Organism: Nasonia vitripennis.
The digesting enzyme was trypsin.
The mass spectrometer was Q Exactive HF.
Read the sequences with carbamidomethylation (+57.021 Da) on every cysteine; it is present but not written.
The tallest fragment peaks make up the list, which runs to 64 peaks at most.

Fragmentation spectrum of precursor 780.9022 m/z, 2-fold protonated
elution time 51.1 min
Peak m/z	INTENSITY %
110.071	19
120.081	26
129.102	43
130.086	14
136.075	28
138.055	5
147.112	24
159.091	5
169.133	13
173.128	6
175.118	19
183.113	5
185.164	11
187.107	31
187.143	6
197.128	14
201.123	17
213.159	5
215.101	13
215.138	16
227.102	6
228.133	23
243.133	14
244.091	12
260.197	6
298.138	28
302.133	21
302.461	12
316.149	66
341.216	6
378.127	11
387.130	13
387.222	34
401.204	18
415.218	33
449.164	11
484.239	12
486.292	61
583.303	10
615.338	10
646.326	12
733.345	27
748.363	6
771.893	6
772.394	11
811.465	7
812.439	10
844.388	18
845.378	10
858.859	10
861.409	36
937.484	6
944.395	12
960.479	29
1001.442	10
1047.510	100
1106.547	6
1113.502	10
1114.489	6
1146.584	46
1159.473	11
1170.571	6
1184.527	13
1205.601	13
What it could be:
#1 LSDVVSVQSCPEIK (confidence 0.99)
Mods: only the fixed ones
Elemental formula: C66H113N17O24S
Precursor mass error: +2.1 ppm
Matched intensity: 69%
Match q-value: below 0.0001
Source protein: vesicle-fusing ATPase (A0A7M7G6V3)
Protein's organism: Nasonia vitripennis
Observed mass: 1559.790 Da
Assignments:
y1-H2O	129.102
y1-NH3	130.086
y1	147.112
a2	173.128
b2-H2O	183.113
VS internal	187.107
b2	201.123
DV internal	215.101
EI-CO internal	215.138
PE internal	227.102
VQ internal	228.133
EI internal	243.133
y2	260.197
b3-H2O	298.138
SDV internal	302.133
b3	316.149
CPE internal	387.130
a4	387.222
SDVV internal	401.204
b4	415.218
y4	486.292
b6-H2O	583.303
y5	646.326
y6	733.345
precursor-H2O++	771.893
precursor-H2O++ isotope	772.394
y7-NH3	844.388
y7	861.409
y8	960.479
y9	1047.510
y10	1146.584